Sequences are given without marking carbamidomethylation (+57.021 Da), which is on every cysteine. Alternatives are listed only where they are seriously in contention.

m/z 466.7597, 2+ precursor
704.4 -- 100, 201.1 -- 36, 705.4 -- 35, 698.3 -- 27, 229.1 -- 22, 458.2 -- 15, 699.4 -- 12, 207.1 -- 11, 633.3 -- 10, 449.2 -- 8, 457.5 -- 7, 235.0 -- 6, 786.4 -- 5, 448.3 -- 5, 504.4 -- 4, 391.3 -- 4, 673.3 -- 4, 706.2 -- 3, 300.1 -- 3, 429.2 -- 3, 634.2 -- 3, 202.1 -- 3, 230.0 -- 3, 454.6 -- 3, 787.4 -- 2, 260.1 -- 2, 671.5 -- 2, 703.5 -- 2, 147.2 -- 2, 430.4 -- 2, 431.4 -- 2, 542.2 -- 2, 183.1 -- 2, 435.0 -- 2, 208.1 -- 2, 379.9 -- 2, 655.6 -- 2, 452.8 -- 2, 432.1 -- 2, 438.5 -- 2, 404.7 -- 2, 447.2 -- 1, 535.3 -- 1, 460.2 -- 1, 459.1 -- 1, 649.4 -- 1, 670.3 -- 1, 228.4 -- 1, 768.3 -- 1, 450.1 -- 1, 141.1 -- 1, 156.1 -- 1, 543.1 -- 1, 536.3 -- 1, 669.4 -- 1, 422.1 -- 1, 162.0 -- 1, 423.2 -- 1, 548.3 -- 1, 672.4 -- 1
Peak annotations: y2+ +LK = 260.1 | y3+ +M = 391.3 | y4+ +I = 504.4 | y5+ +E = 633.3 | y6+ +A = 704.4 | b2+ +DI = 229.1 | b3+ +A = 300.1 | b4+ +E = 429.2 | b6+ +IM = 673.3 | b7+ +L = 786.4 | a2+ = 201.1 | y5+ 13C = 634.2 | y6+ 13C = 705.4 | b7+ 13C = 787.4
Best match: DIAEIMLK (high, 99%)
Mods: none; Precursor mass error: -0.0 ppm; Order taken from the database: D1-I2

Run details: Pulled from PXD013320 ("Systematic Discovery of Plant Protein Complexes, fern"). The sample was sourced from Ceratopteris richardii. Frozen fronds powdered, extracted in Tris/NaCl/NP40 buffer, fractionated by SEC (BioSep SEC-s4000), SP3 bead digestion with trypsin, C18 desalting, Orbitrap Fusion data-dependent CID, 75 min gradient. Conditions of this sample: run type: fraction series; material: frond extract; extract: native extract, size exclusion chromatography. Proteolysis was carried out with trypsin. Acquisition instrument: Orbitrap Fusion. Expect fragment mass errors of up to 0.5 m/z.